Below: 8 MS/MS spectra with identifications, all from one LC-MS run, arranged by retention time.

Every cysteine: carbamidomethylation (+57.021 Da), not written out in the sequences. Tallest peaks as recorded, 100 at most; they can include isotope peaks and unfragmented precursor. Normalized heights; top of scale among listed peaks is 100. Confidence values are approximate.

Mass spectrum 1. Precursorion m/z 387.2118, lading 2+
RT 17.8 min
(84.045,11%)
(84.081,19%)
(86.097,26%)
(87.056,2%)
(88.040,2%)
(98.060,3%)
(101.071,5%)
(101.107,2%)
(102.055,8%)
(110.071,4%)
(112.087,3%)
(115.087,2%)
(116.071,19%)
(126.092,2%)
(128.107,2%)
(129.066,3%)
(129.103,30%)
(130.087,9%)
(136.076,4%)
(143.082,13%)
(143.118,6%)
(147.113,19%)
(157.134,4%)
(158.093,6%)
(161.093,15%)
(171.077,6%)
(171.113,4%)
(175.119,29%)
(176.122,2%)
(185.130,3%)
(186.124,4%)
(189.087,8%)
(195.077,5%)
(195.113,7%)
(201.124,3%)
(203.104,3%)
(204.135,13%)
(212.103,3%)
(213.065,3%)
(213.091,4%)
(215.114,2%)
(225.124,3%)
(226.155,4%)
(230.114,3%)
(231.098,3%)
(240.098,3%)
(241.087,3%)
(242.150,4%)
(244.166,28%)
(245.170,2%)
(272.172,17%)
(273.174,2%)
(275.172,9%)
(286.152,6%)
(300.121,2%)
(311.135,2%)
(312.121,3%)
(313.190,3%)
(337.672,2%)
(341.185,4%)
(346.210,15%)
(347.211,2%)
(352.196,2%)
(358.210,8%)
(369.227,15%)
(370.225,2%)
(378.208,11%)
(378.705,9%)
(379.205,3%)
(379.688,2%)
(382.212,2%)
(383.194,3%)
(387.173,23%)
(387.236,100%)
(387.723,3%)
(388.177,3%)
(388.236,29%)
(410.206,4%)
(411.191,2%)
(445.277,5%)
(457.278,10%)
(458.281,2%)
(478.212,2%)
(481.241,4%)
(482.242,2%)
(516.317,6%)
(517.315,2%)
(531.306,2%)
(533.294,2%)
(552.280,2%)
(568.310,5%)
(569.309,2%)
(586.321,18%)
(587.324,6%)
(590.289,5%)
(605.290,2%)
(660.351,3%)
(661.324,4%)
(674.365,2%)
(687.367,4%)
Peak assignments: 147.113 -> y(1) | 204.135 -> y(2) | 275.172 -> y(3) | 346.210 -> y(4) | 445.277 -> y(5) | 516.317 -> y(6) | 129.103 -> y(1)-H2O | 130.087 -> y(1)-NH3 | 186.124 -> y(2)-H2O | 240.098 -> b(2)-H2O | 311.135 -> b(3)-H2O | 312.121 -> b(3)-NH3 | 410.206 -> b(4)-H2O | 411.191 -> b(4)-NH3 | 481.241 -> b(5)-H2O | 552.280 -> b(6)-H2O | 101.071 -> a(1) | 230.114 -> a(2) | 378.208 -> p-H2O^2 | 242.150 -> int. AVA | 313.190 -> int. AVAA | 84.045 -> E-H2O immonium | 84.081 -> K-NH3 immonium | 101.107 -> K immonium | 102.055 -> E immonium | 347.211 -> y(4) M+1 | 482.242 -> b(5)-H2O M+1 | 517.315 -> y(6) M+1
Hits: {"QEAVAAGK": "99%"}
Modified residues: none
Bond coverage: 6 of 7
Organism: Bombyx mori
Residues the ladder does not order: Q1-E2

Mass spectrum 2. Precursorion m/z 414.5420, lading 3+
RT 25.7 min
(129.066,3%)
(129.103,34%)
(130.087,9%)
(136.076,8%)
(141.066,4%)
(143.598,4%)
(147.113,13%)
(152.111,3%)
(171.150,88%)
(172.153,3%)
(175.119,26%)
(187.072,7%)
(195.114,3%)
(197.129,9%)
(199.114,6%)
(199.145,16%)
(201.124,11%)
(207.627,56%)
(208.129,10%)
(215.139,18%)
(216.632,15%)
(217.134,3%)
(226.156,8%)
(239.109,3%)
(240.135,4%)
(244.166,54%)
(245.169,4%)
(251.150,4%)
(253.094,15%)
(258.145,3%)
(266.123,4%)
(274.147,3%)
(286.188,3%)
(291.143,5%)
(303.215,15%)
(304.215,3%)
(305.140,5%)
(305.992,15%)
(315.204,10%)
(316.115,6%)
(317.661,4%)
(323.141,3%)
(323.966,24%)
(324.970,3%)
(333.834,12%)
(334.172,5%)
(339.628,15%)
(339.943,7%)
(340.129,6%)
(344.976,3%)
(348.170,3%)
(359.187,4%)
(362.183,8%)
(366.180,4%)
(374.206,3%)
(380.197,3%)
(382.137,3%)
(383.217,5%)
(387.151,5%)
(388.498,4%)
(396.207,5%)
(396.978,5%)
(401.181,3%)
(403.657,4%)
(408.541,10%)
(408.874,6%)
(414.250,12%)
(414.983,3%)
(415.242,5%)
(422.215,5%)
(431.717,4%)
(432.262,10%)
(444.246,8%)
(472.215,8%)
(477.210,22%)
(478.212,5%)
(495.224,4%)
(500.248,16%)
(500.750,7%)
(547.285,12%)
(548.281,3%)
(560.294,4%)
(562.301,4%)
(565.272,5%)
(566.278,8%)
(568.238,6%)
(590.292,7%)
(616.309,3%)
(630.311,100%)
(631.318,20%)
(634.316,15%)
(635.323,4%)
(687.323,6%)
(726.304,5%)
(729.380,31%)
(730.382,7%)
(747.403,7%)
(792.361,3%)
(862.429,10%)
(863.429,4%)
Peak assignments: 175.119 -> y(1) | 303.215 -> y(2) | 152.111 -> y(2)^2 | 432.262 -> y(3) | 216.632 -> y(3)^2 | 547.285 -> y(4) | 274.147 -> y(4)^2 | 634.316 -> y(5) | 317.661 -> y(5)^2 | 747.403 -> y(6) | 374.206 -> y(6)^2 | 862.429 -> y(7) | 431.717 -> y(7)^2 | 500.248 -> y(8)^2 | 333.834 -> y(8)^3 | 380.197 -> b(3) | 495.224 -> b(4) | 348.170 -> b(6)^2 | 286.188 -> y(2)-NH3 | 143.598 -> y(2)-NH3^2 | 414.250 -> y(3)-H2O | 207.627 -> y(3)-H2O^2 | 616.309 -> y(5)-H2O | 548.281 -> y(9)-NH3^2 | 362.183 -> b(3)-H2O | 477.210 -> b(4)-H2O | 239.109 -> b(4)-H2O^2 | 590.292 -> b(5)-H2O | 792.361 -> b(7)-H2O | 215.139 -> a(2) | 408.541 -> p-H2O^3 | 366.180 -> int. LHD | 208.129 -> y(3)-H2O^2 M+1 | 217.134 -> y(3)^2 M+1 | 304.215 -> y(2) M+1 | 334.172 -> y(8)^3 M+1 | 408.874 -> p-H2O^3 M+1 | 478.212 -> b(4)-H2O M+1 | 500.750 -> y(8)^2 M+1 | 635.323 -> y(5) M+1 | 863.429 -> y(7) M+1
Hits: {"ELHDLSDEKR": "99%"}
Modified residues: none
Bond coverage: 8 of 9
Organism: Bombyx mori
Residues the ladder does not order: E1-L2
Probable co-eluting peptide: VVGEEAPK/2 at m/z 414.73, with 147.113 -> y(1) | 199.145 -> b(2) | 244.166 -> y(2) | 315.204 -> y(3) | 444.246 -> y(4) | 630.311 -> y(6) | 729.380 -> y(7)

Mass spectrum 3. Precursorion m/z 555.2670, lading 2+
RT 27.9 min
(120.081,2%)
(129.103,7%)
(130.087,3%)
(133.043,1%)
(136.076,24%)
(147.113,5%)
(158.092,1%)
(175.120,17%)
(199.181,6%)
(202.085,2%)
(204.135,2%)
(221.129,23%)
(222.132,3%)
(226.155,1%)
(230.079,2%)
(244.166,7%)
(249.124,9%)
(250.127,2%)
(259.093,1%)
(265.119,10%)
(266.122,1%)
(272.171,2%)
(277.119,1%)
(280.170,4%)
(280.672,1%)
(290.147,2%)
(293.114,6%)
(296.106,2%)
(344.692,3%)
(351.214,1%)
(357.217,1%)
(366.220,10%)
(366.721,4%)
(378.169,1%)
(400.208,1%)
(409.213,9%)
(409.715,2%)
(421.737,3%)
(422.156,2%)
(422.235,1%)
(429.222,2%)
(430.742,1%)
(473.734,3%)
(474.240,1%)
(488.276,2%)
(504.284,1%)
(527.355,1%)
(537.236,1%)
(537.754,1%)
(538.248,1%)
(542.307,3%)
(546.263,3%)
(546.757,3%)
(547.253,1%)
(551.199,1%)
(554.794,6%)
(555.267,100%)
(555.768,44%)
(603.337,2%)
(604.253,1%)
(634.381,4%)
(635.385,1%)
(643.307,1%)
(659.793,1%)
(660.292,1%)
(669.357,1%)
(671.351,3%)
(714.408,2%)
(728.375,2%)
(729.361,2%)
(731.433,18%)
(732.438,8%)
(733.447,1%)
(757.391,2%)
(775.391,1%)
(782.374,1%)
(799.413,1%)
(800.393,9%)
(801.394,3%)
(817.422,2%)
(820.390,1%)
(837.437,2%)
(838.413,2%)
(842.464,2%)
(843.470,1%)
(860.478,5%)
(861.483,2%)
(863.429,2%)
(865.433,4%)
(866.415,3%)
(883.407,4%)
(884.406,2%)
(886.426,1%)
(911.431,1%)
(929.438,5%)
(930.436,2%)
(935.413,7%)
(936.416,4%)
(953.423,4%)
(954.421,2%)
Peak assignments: 175.120 -> y(1) | 290.147 -> y(2) | 280.170 -> y(4)^2 | 344.692 -> y(5)^2 | 817.422 -> y(6) | 409.213 -> y(6)^2 | 473.734 -> y(7)^2 | 293.114 -> b(2) | 422.156 -> b(3) | 551.199 -> b(4) | 820.390 -> b(6) | 935.413 -> b(7) | 158.092 -> y(1)-NH3 | 429.222 -> y(3)-NH3 | 542.307 -> y(4)-NH3 | 671.351 -> y(5)-NH3 | 799.413 -> y(6)-H2O | 800.393 -> y(6)-NH3 | 400.208 -> y(6)-H2O^2 | 929.438 -> y(7)-NH3 | 265.119 -> a(2) | 546.263 -> p-H2O^2 | 546.757 -> p-NH3^2 | 555.267 -> p^2 | 136.076 -> Y immonium | 266.122 -> a(2) M+1 | 280.672 -> y(4)^2 M+1 | 409.715 -> y(6)^2 M+1 | 474.240 -> y(7)^2 M+1 | 547.253 -> p-NH3^2 M+1 | 555.768 -> p^2 M+1 | 801.394 -> y(6)-NH3 M+1 | 930.436 -> y(7)-NH3 M+1 | 936.416 -> b(7) M+1
Hits: {"YEEEIRDR": "99%"}
Modified residues: none
Bond coverage: 6 of 7
Residues the ladder does not order: I5-R6

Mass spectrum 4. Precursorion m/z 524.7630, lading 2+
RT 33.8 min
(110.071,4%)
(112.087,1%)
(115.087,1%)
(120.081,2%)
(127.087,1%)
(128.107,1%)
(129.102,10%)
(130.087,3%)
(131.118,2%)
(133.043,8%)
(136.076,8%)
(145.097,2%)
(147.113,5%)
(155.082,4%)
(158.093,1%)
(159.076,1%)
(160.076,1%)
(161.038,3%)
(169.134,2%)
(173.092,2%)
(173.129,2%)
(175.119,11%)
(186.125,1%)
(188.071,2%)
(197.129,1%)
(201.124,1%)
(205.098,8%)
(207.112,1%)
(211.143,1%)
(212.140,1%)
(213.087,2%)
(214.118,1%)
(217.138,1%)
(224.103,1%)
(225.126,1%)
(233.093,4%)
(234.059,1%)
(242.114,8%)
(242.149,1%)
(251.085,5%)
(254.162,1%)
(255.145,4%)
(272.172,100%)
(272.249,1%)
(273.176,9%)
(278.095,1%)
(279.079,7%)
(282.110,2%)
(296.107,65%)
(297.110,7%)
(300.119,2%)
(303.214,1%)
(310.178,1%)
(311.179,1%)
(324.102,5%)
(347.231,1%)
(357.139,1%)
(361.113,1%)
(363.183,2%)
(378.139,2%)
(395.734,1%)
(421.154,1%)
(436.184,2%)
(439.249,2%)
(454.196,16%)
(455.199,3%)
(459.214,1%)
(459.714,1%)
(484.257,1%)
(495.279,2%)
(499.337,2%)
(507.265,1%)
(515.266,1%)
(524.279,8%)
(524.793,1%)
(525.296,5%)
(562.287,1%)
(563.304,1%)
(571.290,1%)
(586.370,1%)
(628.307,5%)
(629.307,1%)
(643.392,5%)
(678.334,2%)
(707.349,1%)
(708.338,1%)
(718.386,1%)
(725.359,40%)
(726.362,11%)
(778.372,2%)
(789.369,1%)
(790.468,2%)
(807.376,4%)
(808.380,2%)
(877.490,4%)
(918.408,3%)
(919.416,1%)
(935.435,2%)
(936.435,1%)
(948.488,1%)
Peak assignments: 147.113 -> y(1) | 347.231 -> y(3) | 563.304 -> y(5) | 678.334 -> y(6) | 807.376 -> y(7) | 935.435 -> y(8) | 242.149 -> b(2) | 129.102 -> y(1)-H2O | 130.087 -> y(1)-NH3 | 789.369 -> y(7)-H2O | 918.408 -> y(8)-NH3 | 459.214 -> y(8)-H2O^2 | 225.126 -> b(2)-NH3 | 459.714 -> y(8)-H2O^2 M+1 | 808.380 -> y(7) M+1 | 919.416 -> y(8)-NH3 M+1 | 936.435 -> y(8) M+1
Hits: {"IQEDTDSLK": "90%"}
Modified residues: none
Bond coverage: 6 of 8
Residues the ladder does not order: T5-D6, S7-L8

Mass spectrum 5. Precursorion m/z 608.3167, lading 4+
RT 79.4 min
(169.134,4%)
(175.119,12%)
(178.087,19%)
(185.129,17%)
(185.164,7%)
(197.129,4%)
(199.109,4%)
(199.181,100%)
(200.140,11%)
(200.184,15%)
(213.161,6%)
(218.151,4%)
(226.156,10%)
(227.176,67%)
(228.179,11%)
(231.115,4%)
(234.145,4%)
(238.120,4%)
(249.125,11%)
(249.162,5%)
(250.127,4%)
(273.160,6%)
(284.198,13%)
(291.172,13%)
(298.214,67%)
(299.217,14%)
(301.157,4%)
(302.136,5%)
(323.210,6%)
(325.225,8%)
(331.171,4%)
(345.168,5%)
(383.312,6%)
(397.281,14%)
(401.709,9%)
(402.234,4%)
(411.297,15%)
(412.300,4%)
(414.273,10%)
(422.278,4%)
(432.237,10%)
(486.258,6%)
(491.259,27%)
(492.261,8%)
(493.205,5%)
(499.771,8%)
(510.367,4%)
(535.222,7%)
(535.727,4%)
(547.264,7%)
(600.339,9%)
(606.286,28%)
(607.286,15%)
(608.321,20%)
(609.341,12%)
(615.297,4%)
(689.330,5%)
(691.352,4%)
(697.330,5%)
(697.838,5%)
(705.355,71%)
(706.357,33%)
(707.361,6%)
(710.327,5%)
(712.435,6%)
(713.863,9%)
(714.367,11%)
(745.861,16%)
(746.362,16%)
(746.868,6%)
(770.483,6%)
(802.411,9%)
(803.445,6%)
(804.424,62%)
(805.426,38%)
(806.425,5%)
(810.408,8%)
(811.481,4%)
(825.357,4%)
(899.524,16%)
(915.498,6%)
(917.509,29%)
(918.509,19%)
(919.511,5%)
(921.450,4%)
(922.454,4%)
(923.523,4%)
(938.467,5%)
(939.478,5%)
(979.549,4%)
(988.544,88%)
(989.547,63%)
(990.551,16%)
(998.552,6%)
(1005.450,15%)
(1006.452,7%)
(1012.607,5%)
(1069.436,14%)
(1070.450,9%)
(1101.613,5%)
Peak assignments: 175.119 -> y(1) | 432.237 -> y(3) | 547.264 -> y(4) | 710.327 -> y(5) | 825.357 -> y(6) | 1069.436 -> y(8) | 535.222 -> y(8)^2 | 697.330 -> y(11)^2 | 745.861 -> y(12)^2 | 227.176 -> b(2) | 712.435 -> b(6) | 803.445 -> b(14)^2 | 1005.450 -> y(8)-CH4SO | 713.863 -> y(12)-CH4SO^2 | 923.523 -> b(8)-NH3 | 199.181 -> a(2) | 608.321 -> p^4 | 323.210 -> int. PPK | 325.225 -> int. PKV | 422.278 -> int. PPKV | 486.258 -> int. VKEE | 200.184 -> a(2) M+1 | 228.179 -> b(2) M+1 | 535.727 -> y(8)^2 M+1 | 697.838 -> y(11)^2 M+1 | 714.367 -> y(12)-CH4SO^2 M+1 | 746.362 -> y(12)^2 M+1 | 746.868 -> y(12)^2 M+2 | 1006.452 -> y(8)-CH4SO M+1
Hits: {"IIVKEEVEPPKVPM[+15.9949]DYDWAR": "99%"}
Modified residues: oxidation on M14
Bond coverage: 10 of 19
Organism: Bombyx mori
Residues the ladder does not order: V3-E6, V7-E8, P10-V12, P13-M14, W18-A19
Probable co-eluting peptide: IIALVVDSSAAR/2 at m/z 607.86, with 298.214 -> b(3) | 411.297 -> b(4) | 491.259 -> y(5) | 510.367 -> b(5) | 606.286 -> y(6) | 705.355 -> y(7) | 804.424 -> y(8) | 917.509 -> y(9) | 988.544 -> y(10)

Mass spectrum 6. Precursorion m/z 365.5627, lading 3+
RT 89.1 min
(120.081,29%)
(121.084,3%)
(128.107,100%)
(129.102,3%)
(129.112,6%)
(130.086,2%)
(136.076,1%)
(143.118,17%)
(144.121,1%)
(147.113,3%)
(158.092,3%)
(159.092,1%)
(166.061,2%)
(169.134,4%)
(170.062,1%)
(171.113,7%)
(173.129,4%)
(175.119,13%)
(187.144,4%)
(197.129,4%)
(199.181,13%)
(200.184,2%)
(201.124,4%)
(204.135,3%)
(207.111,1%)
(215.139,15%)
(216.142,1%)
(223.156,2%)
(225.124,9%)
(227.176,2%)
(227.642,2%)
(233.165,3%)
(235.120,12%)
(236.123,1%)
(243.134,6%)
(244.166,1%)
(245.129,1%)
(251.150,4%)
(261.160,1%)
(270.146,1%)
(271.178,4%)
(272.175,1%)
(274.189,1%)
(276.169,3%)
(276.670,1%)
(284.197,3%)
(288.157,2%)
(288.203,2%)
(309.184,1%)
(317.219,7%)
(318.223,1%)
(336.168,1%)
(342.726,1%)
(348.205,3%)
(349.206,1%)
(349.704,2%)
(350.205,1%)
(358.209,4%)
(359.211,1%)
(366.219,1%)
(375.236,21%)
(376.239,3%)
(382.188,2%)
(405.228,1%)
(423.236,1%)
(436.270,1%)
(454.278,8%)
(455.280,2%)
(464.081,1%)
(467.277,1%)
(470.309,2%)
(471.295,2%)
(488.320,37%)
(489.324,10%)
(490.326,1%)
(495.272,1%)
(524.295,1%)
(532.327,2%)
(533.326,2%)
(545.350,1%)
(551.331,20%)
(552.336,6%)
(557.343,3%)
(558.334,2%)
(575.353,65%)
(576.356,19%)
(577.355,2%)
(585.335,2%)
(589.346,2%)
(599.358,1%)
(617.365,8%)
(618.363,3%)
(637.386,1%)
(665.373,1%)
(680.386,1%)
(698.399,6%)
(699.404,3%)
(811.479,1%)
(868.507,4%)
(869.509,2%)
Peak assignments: 147.113 -> y(1) | 204.135 -> y(2) | 317.219 -> y(3) | 454.278 -> y(4) | 227.642 -> y(4)^2 | 551.331 -> y(5) | 276.169 -> y(5)^2 | 698.399 -> y(6) | 349.704 -> y(6)^2 | 811.479 -> y(7) | 868.507 -> y(8) | 227.176 -> b(2) | 284.197 -> b(3) | 129.102 -> y(1)-H2O | 130.086 -> y(1)-NH3 | 436.270 -> y(4)-H2O | 199.181 -> a(2) | 348.205 -> int. PHI | 382.188 -> int. FPH | 405.228 -> int. PHIG | 495.272 -> int. LFPH | 120.081 -> F immonium | 121.084 -> F immonium M+1 | 200.184 -> a(2) M+1 | 276.670 -> y(5)^2 M+1 | 318.223 -> y(3) M+1 | 349.206 -> int. PHI M+1 | 350.205 -> y(6)^2 M+1 | 455.280 -> y(4) M+1 | 552.336 -> y(5) M+1 | 699.404 -> y(6) M+1 | 869.509 -> y(8) M+1
Hits: {"ILGLFPHIGK": "99%"}
Modified residues: none
Bond coverage: 8 of 9
Residues the ladder does not order: none

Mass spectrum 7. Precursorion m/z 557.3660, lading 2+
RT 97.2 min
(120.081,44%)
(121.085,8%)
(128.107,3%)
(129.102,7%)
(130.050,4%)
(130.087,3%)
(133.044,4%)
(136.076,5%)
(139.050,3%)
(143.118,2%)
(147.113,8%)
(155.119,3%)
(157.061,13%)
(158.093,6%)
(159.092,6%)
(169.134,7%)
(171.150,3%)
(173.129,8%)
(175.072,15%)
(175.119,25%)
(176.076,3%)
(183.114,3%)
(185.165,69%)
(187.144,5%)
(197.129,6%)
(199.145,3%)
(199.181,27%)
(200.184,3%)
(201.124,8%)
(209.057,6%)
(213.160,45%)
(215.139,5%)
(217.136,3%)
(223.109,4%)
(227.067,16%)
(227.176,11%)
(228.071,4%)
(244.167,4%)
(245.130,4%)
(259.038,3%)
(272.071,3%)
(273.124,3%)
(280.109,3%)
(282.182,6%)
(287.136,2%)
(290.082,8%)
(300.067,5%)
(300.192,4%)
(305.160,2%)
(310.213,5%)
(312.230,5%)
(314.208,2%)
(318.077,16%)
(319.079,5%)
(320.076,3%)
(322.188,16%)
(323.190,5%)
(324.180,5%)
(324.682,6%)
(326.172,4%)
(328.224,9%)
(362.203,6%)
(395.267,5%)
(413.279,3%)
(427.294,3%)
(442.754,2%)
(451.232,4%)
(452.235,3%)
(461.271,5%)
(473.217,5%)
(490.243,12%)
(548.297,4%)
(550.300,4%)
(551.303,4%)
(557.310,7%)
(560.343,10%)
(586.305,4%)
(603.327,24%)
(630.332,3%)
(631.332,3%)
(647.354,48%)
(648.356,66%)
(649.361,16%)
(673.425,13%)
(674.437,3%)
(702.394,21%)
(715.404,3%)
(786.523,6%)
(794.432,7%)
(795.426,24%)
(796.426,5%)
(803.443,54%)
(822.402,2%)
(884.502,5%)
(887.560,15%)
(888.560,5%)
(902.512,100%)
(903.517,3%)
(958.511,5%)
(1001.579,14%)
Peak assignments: 147.113 -> y(1) | 362.203 -> y(4) | 461.271 -> y(5) | 560.343 -> y(6) | 673.425 -> y(7) | 887.560 -> y(9) | 227.176 -> b(2) | 328.224 -> b(3) | 129.102 -> y(1)-H2O | 130.087 -> y(1)-NH3 | 201.124 -> y(2)-NH3 | 310.213 -> b(3)-H2O | 199.181 -> a(2) | 200.184 -> a(2) M+1 | 888.560 -> y(9) M+1
Hits: {"LLTLIVVSGAK": "90%"}
Modified residues: none
Bond coverage: 7 of 10
Organism: Bombyx mori
Residues the ladder does not order: S8-A10

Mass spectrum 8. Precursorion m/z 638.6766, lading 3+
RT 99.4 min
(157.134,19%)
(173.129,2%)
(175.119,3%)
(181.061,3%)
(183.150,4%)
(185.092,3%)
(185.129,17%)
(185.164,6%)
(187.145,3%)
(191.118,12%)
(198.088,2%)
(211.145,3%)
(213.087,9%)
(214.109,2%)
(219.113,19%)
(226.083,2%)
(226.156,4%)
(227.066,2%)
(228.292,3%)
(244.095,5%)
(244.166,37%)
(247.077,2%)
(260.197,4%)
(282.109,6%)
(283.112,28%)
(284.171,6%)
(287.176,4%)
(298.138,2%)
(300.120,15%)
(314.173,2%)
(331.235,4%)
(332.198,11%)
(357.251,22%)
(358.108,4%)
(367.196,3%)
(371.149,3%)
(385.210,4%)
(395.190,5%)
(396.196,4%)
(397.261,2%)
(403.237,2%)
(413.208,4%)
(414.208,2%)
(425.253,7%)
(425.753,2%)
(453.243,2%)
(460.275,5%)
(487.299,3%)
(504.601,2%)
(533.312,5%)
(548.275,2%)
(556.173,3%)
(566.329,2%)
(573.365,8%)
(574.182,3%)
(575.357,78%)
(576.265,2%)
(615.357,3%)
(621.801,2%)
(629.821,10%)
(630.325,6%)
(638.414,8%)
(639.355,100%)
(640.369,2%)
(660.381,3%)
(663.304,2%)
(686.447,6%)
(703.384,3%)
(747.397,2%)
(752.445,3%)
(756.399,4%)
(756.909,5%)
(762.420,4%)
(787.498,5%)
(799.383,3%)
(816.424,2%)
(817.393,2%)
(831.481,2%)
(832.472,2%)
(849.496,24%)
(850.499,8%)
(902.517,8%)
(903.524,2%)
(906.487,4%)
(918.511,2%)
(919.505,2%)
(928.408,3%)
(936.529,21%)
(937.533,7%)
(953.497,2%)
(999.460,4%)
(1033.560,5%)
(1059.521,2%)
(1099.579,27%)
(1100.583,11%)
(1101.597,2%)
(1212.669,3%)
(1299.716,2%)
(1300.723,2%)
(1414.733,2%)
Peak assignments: 284.171 -> y(2) | 397.261 -> y(3) | 752.445 -> y(6) | 849.496 -> y(7) | 425.253 -> y(7)^2 | 936.529 -> y(8) | 1099.579 -> y(9) | 1212.669 -> y(10) | 1299.716 -> y(11) | 1414.733 -> y(12) | 756.399 -> y(13)^2 | 185.129 -> b(2) | 332.198 -> b(3) | 403.237 -> b(4) | 832.472 -> y(7)-NH3 | 918.511 -> y(8)-H2O | 747.397 -> y(13)-H2O^2 | 157.134 -> a(2) | 282.109 -> int. PDS-H2O | 300.120 -> int. PDS | 453.243 -> int. PLNQ | 566.329 -> int. PLNQL | 576.265 -> int. PDSLY | 663.304 -> int. PDSLYS | 425.753 -> y(7)^2 M+1 | 850.499 -> y(7) M+1 | 937.533 -> y(8) M+1 | 1100.583 -> y(9) M+1 | 1300.723 -> y(11) M+1
Hits: {"LAFAPDSLYSPLNQLHK": "99%"}
Modified residues: none
Bond coverage: 12 of 16
Residues the ladder does not order: L1-A2, L12-Q14, H16-K17
Probable co-eluting peptide: QDMDTLLEAIK/2 at m/z 638.83, with 244.095 -> b(2) | 260.197 -> y(2) | 331.235 -> y(3) | 460.275 -> y(4) | 573.365 -> y(5) | 686.447 -> y(6) | 787.498 -> y(7) | 902.517 -> y(8) | 1033.560 -> y(9)

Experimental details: Source species: Bombyx mori. The digest was prepared with trypsin. Acquired on Orbitrap Exploris 480 with HCD.